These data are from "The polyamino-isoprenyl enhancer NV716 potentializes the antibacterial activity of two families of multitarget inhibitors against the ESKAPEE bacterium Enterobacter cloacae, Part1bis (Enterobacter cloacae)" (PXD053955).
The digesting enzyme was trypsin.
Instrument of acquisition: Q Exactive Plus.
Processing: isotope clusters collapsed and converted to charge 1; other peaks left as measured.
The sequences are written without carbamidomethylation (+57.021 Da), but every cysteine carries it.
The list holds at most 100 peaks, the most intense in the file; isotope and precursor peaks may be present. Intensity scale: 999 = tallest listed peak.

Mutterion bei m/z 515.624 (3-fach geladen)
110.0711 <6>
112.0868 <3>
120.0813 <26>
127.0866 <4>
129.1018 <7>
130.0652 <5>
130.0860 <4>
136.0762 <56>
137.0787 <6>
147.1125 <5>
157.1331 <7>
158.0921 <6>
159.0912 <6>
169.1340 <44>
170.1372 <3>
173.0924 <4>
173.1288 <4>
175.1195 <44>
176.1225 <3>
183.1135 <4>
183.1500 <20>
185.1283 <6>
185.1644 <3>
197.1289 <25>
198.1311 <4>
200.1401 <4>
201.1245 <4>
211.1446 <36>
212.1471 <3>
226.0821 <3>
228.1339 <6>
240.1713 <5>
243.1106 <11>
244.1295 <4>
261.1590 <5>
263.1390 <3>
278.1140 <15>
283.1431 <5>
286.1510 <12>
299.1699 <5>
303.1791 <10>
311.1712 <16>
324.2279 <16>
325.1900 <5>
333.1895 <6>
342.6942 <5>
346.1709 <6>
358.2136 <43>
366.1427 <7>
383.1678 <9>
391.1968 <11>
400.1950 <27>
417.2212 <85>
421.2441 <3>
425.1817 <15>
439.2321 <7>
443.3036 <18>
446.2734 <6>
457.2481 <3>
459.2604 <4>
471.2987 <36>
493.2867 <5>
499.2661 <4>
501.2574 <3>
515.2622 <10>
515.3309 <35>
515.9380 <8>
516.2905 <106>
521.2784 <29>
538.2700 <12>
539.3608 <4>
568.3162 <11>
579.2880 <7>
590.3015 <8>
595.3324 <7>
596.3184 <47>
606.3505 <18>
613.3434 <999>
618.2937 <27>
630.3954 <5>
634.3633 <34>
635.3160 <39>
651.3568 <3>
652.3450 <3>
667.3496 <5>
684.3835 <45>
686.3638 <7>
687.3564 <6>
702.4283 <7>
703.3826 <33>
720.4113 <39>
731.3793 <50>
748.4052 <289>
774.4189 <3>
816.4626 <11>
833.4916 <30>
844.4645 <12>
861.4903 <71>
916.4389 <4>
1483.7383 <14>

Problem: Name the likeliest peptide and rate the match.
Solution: {"LPLFYNLAPVNQR": 0.99}

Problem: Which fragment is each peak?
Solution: 175.12: y1, 303.18: y2, 417.22: y3, 613.34: y5, 684.38: y6, 342.69: y6²⁺, 211.14: b2, 324.23: b3, 471.30: b4, 634.36: b5, 748.41: b6, 861.49: b7, 158.09: y1-NH3, 286.15: y2-NH3, 400.20: y3-NH3, 499.27: y4-NH3, 596.32: y5-NH3, 667.35: y6-NH3, 731.38: b6-NH3, 844.46: b7-NH3, 183.15: a2, 443.30: a4, 720.41: a6, 833.49: a7, 157.13: LA-CO internal, 169.13: PV-CO internal, 185.13: LA internal, 197.13: PV internal, 200.14: NL-CO internal, 228.13: NL internal, 243.11: NQ internal, 261.16: LF internal, 278.11: YN internal, 299.17: NLA internal, 311.17: PVN internal, 358.21: PLF internal, 391.20: YNL internal, 425.18: FYN internal, 439.23: PVNQ internal, 521.28: PLFY internal, 538.27: LFYN internal, 635.32: PLFYN internal, 112.09: immonium R-NH3, 120.08: immonium F, 136.08: immonium Y, 137.08: immonium Y 13C, 170.14: PV-CO internal 13C, 176.12: y1 13C, 198.13: PV internal 13C, 212.15: b2 13C

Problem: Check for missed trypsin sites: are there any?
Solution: It has none.

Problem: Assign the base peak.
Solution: Ion y5 is the peak at m/z 613.3434: the last 5 residues (PVNQR), charge 1+.